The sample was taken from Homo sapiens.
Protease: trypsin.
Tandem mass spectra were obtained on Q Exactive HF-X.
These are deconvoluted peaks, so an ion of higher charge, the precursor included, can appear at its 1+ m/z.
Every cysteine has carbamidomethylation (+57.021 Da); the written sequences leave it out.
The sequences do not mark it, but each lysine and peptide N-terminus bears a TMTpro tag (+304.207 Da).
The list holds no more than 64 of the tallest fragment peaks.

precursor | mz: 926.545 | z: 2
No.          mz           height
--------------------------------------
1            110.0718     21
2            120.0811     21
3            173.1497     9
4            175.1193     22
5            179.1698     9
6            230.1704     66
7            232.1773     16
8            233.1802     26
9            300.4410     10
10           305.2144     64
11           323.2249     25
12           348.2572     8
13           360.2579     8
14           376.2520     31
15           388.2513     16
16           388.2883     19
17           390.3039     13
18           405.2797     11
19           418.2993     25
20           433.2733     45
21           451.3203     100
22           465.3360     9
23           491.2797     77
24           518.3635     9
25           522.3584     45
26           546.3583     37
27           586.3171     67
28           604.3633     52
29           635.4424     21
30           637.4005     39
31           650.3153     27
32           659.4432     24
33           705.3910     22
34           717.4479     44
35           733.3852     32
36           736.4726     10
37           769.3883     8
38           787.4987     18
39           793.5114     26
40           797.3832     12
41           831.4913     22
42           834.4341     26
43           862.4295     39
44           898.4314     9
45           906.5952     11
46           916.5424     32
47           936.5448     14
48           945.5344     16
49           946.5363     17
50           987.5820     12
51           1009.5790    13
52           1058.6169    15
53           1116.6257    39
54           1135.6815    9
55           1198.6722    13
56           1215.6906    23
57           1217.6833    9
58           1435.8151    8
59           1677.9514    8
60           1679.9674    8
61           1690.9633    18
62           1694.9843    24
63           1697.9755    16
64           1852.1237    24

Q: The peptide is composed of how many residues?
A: It contains 10 residues.

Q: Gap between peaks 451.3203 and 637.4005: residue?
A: Subtraction gives 186.0802, which matches the residue mass of tryptophan (W) (186.0793).

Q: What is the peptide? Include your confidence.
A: QLLQEAEVWK
P(correct): 99%

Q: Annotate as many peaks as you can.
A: whole tag (305.2144); a_1 (405.2797); b_1 (433.2733); y_1 (451.3203); a_2 (518.3635); b_2 (546.3583); y_2 (637.4005); b_3 (659.4432); y_3 (736.4726); b_4 (787.4987); b_5 (916.5424); y_5 (936.5448); b_6 (987.5820); b_7 (1116.6257); b_8-NH3 (1198.6722); b_8 (1215.6906)

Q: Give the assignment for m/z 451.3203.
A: It is y_1 at m/z 451.3203: the last residue (K), charge 1+.

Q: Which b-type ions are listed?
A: b1, b2, b3, b4, b5, b6, b7 and b8.

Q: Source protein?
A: Melanoma inhibitory activity protein 2 (MIA2, Q96PC5), residues 832 to 841 (shared; other genes: 2).